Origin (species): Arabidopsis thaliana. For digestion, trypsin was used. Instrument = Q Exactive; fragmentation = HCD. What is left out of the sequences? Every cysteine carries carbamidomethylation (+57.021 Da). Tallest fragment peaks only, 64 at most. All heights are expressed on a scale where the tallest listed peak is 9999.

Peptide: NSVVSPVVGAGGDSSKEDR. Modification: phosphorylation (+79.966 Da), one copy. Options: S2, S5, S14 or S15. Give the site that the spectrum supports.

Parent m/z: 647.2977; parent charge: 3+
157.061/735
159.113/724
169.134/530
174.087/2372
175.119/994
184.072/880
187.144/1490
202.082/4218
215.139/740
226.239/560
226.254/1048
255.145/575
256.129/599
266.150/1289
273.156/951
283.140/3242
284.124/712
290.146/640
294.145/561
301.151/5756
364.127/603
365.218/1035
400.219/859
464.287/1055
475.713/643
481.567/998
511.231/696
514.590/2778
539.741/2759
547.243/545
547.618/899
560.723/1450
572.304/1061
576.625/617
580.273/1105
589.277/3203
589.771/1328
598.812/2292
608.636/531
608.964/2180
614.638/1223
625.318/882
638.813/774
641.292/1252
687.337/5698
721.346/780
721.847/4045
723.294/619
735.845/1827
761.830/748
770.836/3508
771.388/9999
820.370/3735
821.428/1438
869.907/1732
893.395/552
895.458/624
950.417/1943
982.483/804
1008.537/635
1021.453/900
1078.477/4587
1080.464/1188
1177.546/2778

Checked against b2 at 202.082, b3 at 301.151 and y16^2 at 820.370: S5 fits, no fit for S2. Compatible with y12^2 at 589.277, y14^2 at 687.337 and y11 at 1078.477: S5. Not compatible: S14. Evidence: y12^2 at 589.277, y14^2 at 687.337 and y11 at 1078.477. Fits S5. Does not fit S15. S5 carries the modification: NSVVS(+79.97)PVVGAGGDSSKEDR.

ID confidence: 99%
Interpreted peaks:
ion	m/z
a2	174.087
y1	175.119
b2-H2O	184.072
b2	202.082
a3	273.156
b3-H2O	283.140
b3-NH3	284.124
y2	290.146
b3	301.151
internal VS(+79.97)P	364.127
b4	400.219
y9^2	475.713
y10^2	511.231
y11^2	539.741
y12-H2O^2	580.273
y12^2	589.277
precursor-H3PO4^3	614.638
y13^2	638.813
precursor-H2O^3	641.292
y14^2	687.337
y6	721.346
y15-H3PO4^2	721.847
y15-H2O^2	761.830
y15^2	770.836
y16-H3PO4^2	771.388
y16^2	820.370
y17^2	869.907
y8	893.395
y9	950.417
y10	1021.453
y11	1078.477
y12	1177.546